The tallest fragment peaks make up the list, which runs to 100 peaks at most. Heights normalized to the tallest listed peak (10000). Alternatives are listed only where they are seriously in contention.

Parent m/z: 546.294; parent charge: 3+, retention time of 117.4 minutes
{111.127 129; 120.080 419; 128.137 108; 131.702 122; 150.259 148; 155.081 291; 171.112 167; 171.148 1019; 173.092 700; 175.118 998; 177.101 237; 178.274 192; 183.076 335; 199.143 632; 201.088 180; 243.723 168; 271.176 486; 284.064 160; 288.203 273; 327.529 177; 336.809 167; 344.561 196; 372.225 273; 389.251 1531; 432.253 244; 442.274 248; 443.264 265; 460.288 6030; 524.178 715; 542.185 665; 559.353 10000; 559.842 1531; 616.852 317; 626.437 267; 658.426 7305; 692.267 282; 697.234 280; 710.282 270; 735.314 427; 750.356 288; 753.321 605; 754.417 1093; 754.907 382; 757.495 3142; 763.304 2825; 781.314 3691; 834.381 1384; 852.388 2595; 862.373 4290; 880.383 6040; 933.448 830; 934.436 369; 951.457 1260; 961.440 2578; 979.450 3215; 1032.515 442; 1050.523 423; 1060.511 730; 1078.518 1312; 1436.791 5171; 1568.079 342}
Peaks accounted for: y_1 = 175.118; y_2 = 288.203; y_3 = 389.251; y_4 = 460.288; y_5 = 559.353; y_6 = 658.426; y_7 = 757.495; y_12²⁺ = 616.852; y_14 = 1436.791; y_15²⁺ = 754.417; b_2 = 201.088; b_5 = 542.185; b_7 = 710.282; b_8 = 781.314; b_9 = 880.383; b_10 = 979.450; b_11 = 1078.518; y_2-NH3 = 271.176; y_3-NH3 = 372.225; y_4-H2O = 442.274; y_4-NH3 = 443.264; b_2-H2O = 183.076; b_5-H2O = 524.178; b_7-H2O = 692.267; b_8-H2O = 763.304; b_9-H2O = 862.373; b_10-H2O = 961.440; b_11-H2O = 1060.511; a_2 = 173.092; a_8 = 753.321; a_9 = 852.388; a_10 = 951.457; a_11 = 1050.523; internal AV = 171.112; internal VV-CO = 171.148; internal VV = 199.143; immonium F = 120.080
Top candidate: EAGFDPAAVVVVATIR with a sodium ion in place of a proton (+21.982 Da) (unlocalised)
Confidence in the match: probable, 90%

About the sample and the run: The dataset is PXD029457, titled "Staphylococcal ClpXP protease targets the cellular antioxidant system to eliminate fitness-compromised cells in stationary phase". The sample analysed here came from Staphylococcus aureus. Digest: trypsin. Spectra from Orbitrap Fusion Lumos.